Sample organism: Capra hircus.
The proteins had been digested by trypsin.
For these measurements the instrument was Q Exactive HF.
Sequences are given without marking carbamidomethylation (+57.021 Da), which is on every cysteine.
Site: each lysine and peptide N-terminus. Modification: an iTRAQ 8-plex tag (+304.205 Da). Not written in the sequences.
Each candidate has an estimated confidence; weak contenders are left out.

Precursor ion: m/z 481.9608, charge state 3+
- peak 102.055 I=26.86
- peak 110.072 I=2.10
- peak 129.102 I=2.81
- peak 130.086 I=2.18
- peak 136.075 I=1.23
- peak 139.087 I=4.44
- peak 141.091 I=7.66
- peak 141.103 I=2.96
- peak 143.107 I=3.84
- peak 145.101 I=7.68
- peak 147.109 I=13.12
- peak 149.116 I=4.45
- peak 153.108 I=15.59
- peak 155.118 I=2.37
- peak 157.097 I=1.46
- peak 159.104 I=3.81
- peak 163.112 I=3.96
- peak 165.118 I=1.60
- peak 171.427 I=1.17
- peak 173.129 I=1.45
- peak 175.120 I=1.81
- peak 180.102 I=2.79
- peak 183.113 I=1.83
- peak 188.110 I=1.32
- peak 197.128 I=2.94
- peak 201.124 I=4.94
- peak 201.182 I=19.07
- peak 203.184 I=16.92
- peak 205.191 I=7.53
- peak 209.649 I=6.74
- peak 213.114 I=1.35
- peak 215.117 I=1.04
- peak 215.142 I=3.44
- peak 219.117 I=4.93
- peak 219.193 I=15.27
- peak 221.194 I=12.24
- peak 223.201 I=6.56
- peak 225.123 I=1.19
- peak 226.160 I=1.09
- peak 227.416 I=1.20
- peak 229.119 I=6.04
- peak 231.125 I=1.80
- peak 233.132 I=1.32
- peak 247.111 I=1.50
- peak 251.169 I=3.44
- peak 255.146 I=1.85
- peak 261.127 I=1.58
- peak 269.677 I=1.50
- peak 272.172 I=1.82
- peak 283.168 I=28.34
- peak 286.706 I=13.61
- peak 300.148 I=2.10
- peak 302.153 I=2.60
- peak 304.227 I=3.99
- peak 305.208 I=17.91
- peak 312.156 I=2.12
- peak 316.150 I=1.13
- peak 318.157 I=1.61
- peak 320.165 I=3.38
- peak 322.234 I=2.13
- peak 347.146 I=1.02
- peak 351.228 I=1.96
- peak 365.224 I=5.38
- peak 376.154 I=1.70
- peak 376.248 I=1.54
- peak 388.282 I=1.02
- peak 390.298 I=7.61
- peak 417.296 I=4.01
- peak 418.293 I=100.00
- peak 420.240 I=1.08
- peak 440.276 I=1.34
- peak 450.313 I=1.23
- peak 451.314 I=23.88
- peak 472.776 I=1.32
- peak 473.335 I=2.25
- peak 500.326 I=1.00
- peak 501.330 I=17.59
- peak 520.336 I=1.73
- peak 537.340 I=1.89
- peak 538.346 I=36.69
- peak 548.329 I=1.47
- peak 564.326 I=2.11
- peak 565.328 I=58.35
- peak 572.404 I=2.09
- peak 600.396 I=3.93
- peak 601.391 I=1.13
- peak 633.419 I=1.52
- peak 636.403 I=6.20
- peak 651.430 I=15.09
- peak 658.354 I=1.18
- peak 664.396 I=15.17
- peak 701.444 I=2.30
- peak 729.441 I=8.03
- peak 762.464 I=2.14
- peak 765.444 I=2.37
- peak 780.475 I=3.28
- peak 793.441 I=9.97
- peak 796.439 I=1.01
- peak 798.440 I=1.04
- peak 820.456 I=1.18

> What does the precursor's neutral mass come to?
Evaluating 3 × (m/z − 1.00728) gives 1442.861 Da.

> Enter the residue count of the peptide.
Residue count: 7.

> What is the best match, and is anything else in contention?
LM[Oxidation]VELSK - 0.99

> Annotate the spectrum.
418.29 [b1]; 565.33 [b2]; 538.35 [y2]; 102.06 [imm E]; 451.31 [y1]; 305.21 [whole tag]; 501.33 [b2-CH4SO]; 664.40 [b3]; 651.43 [y3]; 793.44 [b4]; 729.44 [b4-CH4SO]; 390.30 [a1]; 636.40 [a3]; 201.12 [LS internal]; 219.12 [M[Oxidation]V-CO internal]; 600.40 [b3-CH4SO]; 780.48 [y4]; 765.44 [a4]; 762.46 [y4-H2O]; 537.34 [a2]; 183.11 [LS-H2O internal]; 520.34 [y2-H2O]; 376.15 [M[Oxidation]VE internal]; 633.42 [y3-H2O]; 269.68 [y2++]; 247.11 [M[Oxidation]V internal]; 173.13 [LS-CO internal]; 440.28 [y5++]; 226.16 [y1++]

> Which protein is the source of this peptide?
T-complex protein 1 subunit epsilon (CCT5, A0A452F3U3), residues 90 to 96.

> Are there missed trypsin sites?
No site was missed.

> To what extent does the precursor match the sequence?
The calculated m/z comes out at 481.9615, for an error of -1.5 ppm.

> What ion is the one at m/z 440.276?
m/z 440.276 is y5++: the last 5 residues (VELSK), charge 2+.